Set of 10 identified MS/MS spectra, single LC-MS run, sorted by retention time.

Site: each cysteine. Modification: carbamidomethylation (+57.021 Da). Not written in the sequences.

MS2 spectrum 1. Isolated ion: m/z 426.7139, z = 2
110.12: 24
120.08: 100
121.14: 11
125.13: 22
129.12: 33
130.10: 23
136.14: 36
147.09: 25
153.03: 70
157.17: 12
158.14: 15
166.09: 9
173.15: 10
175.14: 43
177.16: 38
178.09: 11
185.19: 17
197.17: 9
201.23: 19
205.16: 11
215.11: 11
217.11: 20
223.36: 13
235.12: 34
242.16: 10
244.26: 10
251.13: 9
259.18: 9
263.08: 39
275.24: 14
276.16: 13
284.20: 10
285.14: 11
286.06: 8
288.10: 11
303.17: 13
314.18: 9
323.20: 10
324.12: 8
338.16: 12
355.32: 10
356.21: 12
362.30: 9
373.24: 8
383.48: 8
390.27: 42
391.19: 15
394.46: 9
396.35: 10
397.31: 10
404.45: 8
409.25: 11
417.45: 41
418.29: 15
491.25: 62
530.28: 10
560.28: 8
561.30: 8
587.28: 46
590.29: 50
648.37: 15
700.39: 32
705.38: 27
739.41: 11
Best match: FDVTSAGR
Confidence in the match: confident
Marked peaks:
175.14 → y1
303.17 → y3
390.27 → y4
491.25 → y5
590.29 → y6
705.38 → y7
263.08 → b2
362.30 → b3
158.14 → y1-NH3
215.11 → y2-NH3
285.14 → y3-H2O
235.12 → a2
417.45 → p-H2O^2
391.19 → y4 M+1

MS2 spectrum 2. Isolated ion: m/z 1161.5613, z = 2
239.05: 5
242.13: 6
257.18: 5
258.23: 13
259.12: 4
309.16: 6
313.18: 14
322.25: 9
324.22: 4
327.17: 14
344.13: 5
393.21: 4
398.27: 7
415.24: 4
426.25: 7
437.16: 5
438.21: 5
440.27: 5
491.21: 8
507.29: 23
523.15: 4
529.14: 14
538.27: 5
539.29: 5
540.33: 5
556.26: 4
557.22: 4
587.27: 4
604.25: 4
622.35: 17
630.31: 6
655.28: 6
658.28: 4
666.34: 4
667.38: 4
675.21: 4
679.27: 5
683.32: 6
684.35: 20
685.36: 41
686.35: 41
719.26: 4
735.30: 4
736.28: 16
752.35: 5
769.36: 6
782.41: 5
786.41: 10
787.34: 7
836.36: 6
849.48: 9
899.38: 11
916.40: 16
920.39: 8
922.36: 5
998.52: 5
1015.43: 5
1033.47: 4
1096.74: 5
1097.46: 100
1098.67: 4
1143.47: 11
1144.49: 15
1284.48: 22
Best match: QQPTQLNEVPWNEQTPEQR
Confidence in the match: fairly confident
Marked peaks:
529.14 → y4
630.31 → y5
1284.48 → y10
1033.47 → y17^2
1097.46 → y18^2
257.18 → b2
415.24 → y3-NH3
239.05 → b2-H2O
437.16 → b4-H2O
679.27 → b6-NH3
922.36 → b8-NH3
782.41 → a7

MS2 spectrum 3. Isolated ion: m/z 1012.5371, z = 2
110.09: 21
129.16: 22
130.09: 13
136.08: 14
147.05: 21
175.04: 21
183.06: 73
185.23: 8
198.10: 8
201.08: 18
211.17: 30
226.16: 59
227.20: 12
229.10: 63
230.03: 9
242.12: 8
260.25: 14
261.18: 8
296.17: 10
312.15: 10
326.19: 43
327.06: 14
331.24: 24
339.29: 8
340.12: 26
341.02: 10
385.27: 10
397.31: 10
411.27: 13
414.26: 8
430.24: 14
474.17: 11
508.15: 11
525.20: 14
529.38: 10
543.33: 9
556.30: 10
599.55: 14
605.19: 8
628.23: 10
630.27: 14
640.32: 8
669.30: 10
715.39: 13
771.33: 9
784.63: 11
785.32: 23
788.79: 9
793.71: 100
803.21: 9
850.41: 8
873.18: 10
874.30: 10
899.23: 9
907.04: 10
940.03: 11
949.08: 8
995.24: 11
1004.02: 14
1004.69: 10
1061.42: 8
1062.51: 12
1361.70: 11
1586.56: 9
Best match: VEPIPQNGQSTENSLVALK
Confidence in the match: confident
Marked peaks:
147.05 → y1
260.25 → y2
331.24 → y3
430.24 → y4
543.33 → y5
630.27 → y6
1061.42 → y10
793.71 → y15^2
229.10 → b2
326.19 → b3
129.16 → y1-H2O
242.12 → y2-H2O
211.17 → b2-H2O
201.08 → a2
411.27 → a4

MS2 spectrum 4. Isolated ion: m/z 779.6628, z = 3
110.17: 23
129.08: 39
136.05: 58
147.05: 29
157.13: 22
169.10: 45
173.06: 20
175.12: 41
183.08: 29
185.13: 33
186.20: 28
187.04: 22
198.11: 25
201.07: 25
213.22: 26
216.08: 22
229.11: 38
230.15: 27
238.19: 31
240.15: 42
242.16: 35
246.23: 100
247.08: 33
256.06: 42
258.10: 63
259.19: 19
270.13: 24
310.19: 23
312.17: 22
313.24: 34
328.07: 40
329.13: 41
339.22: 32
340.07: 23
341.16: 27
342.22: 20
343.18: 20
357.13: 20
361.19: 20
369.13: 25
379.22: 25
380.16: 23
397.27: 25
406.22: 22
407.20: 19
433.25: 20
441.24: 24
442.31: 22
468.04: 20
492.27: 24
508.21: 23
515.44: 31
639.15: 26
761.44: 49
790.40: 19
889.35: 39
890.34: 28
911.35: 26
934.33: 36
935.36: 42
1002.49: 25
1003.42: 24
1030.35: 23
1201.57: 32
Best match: LQAAGYADYGDADDGSQMFDAR
Confidence in the match: fairly confident
Marked peaks:
175.12 → y1
246.23 → y2
361.19 → y3
508.21 → y4
639.15 → y5
911.35 → y8
242.16 → b2
313.24 → b3
441.24 → b5
790.40 → b8
935.36 → b9-H2O
157.13 → y1-H2O or b3^2
136.05 → imm. Y

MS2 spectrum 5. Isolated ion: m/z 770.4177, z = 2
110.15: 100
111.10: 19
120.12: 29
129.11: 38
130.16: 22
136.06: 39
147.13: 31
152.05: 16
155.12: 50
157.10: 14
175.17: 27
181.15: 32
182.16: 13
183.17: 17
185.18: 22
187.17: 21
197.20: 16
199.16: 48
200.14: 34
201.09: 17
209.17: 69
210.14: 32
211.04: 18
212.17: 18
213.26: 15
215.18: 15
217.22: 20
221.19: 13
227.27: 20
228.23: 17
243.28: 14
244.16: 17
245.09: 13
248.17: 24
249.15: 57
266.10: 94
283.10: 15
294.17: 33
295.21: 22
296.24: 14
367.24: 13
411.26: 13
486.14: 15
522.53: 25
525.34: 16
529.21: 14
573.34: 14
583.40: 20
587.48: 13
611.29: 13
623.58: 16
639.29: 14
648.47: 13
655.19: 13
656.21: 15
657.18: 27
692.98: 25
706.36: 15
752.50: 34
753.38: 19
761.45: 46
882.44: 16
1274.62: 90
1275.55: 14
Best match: HQPENFTLVVLSR
Confidence in the match: fairly confident
Marked peaks:
175.17 → y1
573.34 → y5
1274.62 → y11
266.10 → b2
583.40 → b10^2
157.10 → y1-H2O
244.16 → y2-H2O
248.17 → b2-H2O
249.15 → b2-NH3
761.45 → p-H2O^2
120.12 → imm. F
1275.55 → y11 M+1

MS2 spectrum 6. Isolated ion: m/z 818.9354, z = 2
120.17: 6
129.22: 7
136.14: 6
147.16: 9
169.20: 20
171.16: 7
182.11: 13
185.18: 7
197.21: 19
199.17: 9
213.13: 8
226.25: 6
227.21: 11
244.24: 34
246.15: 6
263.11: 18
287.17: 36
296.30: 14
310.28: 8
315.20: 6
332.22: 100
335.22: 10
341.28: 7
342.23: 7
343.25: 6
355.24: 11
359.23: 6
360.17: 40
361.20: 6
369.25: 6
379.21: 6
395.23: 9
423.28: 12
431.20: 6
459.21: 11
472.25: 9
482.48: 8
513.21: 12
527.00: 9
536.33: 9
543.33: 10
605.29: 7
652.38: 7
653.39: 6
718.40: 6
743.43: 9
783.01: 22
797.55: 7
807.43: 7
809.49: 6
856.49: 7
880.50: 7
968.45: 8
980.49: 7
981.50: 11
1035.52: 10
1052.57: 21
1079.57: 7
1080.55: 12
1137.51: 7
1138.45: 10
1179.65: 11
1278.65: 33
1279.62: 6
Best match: DM(+15.99)PVVVTGAVYQLTK
Confidence in the match: confident
Marked peaks:
147.16 → y1
652.38 → y5
980.49 → y9
1079.57 → y10
263.11 → b2
360.17 → b3
459.21 → b4
129.22 → y1-H2O
472.25 → y4-NH3
342.23 → b3-H2O
797.55 → b8-H2O
332.22 → a3
431.20 → a4
136.14 → imm. Y

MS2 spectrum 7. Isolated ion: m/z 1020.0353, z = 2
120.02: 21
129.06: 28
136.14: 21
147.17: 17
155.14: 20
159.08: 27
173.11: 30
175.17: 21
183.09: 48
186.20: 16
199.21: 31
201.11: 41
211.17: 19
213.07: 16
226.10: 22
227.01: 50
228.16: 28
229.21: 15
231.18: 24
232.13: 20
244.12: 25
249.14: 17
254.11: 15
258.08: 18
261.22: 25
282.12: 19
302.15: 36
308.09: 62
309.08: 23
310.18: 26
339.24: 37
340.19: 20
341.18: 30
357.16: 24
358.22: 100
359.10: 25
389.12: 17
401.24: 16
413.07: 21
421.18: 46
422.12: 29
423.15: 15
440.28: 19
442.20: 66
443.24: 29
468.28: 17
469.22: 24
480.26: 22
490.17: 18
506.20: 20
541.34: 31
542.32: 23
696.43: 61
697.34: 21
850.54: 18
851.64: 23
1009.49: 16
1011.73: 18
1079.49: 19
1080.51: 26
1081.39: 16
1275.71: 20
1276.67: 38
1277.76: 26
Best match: CM(+15.99)IIDDPVAGTPLVVPLGR
Confidence in the match: fairly confident
Marked peaks:
175.17 → y1
442.20 → y4
541.34 → y5
850.54 → y8
1079.49 → y11
1275.71 → y13
308.09 → b2
421.18 → b3
506.20 → a4

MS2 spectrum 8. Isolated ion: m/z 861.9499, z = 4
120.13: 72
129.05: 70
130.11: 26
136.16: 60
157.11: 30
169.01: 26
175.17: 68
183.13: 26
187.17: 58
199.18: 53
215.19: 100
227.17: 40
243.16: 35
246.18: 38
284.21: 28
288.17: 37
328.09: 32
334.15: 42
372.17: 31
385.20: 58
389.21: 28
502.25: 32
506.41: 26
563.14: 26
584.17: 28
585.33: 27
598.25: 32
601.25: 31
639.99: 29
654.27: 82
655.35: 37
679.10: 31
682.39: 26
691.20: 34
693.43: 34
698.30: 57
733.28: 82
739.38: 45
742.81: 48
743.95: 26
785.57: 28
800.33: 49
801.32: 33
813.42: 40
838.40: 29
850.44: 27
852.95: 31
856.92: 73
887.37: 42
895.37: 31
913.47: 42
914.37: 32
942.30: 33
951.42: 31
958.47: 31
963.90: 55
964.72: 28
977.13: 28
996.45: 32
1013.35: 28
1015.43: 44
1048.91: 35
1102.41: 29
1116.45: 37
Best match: ELEETIKPYNMGITLLDVNFQAARPPEEVK
Confidence in the match: fairly confident
Marked peaks:
246.18 → y2
601.25 → y5
698.30 → y6
996.45 → y9
563.14 → y10^2
856.92 → y15^2
913.47 → y16^2
963.90 → y17^2
1048.91 → y19^2
243.16 → b2
372.17 → b3
215.19 → a2
584.17 → b5-H2O or y5-NH3
120.13 → imm. F
136.16 → imm. Y

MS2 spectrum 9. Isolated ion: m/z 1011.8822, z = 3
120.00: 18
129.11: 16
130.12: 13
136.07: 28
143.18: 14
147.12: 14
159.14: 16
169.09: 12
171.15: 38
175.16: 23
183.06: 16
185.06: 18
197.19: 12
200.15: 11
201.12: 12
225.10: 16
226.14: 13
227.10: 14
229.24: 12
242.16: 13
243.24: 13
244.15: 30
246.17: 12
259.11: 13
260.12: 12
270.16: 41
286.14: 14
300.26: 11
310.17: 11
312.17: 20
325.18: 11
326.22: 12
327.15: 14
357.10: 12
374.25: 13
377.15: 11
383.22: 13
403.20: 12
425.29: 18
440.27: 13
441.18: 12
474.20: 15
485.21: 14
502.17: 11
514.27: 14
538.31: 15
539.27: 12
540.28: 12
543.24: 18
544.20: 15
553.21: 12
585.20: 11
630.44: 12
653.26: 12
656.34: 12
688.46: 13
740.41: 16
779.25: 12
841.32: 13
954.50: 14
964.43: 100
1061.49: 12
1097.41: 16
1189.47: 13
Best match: VAVIGGGNTAVEEALYLSNIASEVHLIHR as its M+1 isotope
Confidence in the match: fairly confident
Marked peaks:
175.16 → y1
312.17 → y2
425.29 → y3
538.31 → y4
1061.49 → y9
688.46 → y12^2
1097.41 → y19^2
171.15 → b2
270.16 → b3
383.22 → b4
440.27 → b5
143.18 → a2
242.16 → a3
136.07 → imm. Y

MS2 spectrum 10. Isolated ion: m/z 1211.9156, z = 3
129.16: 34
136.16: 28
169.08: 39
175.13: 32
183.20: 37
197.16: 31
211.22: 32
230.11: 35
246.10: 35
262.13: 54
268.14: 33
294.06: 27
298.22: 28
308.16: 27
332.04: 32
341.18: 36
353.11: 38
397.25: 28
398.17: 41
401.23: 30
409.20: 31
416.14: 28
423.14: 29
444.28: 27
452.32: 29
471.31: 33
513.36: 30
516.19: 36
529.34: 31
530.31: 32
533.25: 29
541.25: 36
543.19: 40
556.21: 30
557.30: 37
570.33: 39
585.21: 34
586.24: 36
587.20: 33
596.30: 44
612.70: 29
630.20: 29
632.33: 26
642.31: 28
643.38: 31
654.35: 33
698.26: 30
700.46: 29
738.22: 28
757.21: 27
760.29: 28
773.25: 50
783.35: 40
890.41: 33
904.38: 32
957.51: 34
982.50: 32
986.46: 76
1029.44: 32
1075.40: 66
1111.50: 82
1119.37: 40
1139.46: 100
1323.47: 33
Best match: NMSDLSLETTLFNETLSM(+15.99)PVALAPVGLCGM(+15.99)YAR
Confidence in the match: fairly confident
Marked peaks:
175.13 → y1
409.20 → y3
556.21 → y4
773.25 → y6
1139.46 → y10
570.33 → y10^2
1323.47 → y12
890.41 → b8
630.20 → b6-H2O
533.25 → a5
246.10 → y2 or b2
136.16 → imm. Y

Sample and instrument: Sample source (organism): Salmonella phage SPN3US. Sample conditions: material: cells; medium: M9CA medium with glucose. Digestion enzyme: trypsin. The measurements were made on Orbitrap Fusion Lumos. Fragment m/z values are accurate only to about 0.5.